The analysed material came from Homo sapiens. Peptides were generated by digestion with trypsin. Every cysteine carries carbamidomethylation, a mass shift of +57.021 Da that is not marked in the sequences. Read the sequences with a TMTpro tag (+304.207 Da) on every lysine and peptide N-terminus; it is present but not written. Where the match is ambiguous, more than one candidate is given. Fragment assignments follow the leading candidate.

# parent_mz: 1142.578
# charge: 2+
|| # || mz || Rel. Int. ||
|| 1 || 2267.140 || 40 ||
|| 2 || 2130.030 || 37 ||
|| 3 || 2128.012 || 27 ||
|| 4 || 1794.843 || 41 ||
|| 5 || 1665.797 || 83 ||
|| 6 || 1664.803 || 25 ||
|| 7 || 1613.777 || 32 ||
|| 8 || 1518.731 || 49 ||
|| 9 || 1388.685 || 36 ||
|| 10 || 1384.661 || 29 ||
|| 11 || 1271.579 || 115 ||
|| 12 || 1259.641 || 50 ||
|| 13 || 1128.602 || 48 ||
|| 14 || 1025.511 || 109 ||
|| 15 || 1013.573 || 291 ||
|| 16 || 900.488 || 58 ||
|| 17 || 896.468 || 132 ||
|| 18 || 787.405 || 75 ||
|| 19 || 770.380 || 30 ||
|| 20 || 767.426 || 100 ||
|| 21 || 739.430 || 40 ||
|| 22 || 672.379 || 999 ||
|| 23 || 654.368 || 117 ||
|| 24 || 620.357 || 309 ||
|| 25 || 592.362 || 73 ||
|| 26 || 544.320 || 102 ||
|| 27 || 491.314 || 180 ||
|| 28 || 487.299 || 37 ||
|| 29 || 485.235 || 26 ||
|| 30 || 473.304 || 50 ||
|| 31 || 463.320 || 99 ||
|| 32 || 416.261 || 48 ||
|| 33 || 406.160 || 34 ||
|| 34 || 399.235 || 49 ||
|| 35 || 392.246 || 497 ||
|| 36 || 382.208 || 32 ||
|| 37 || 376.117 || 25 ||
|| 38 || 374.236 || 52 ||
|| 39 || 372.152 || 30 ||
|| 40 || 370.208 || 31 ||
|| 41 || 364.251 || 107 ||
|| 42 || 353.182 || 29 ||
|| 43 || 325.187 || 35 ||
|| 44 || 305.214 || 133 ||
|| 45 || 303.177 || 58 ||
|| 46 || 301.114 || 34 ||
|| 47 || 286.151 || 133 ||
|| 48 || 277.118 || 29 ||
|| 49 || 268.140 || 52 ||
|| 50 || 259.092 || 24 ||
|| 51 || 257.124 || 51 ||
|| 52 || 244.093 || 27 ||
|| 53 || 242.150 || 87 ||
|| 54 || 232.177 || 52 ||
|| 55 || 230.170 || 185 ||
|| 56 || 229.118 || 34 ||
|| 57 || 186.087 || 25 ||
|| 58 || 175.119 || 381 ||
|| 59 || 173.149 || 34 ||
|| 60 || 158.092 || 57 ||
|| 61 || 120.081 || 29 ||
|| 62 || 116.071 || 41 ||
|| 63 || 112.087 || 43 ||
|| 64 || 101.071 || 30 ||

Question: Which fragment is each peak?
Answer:
y1 175.119
y2 303.177
y3 416.261
y4 487.299
y5 544.320
y6 672.379
y7 787.405
y8 900.488
y9 1013.573
y10 1128.602
y11 1259.641
y12 1388.685
y14 1664.803
b1 392.246
b2 491.314
b3 620.357
b4 767.426
b5 896.468
b6 1025.511
b8 1271.579
b9 1384.661
y1-NH3 158.092
y2-NH3 286.151
y3-NH3 399.235
y7-NH3 770.380
b2-H2O 473.304
a1 364.251
a2 463.320
a3 592.362
a4 739.430
internal QG 186.087
internal VE 229.118
internal LQ 242.150
internal DQ 244.093
internal QGA 257.124
internal EE 259.092
internal EF 277.118
internal DQG 301.114
internal QGAL 370.208
internal DQGA 372.152
internal EMD 376.117
internal EFE 406.160
imm(Q) 101.071
imm(R-NH3) 112.087
imm(F) 120.081
tag ion 305.214

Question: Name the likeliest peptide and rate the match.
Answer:
  SVEFEEMDILDQGALQR	0.99

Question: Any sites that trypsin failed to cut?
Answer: No.

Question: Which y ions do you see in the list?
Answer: y1, y2, y3, y4, y5, y6, y7, y8, y9, y10, y11, y12 and y14.

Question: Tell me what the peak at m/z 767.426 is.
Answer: The m/z 767.426 peak is b4, meaning the first 4 residues (SVEF), charge 1+.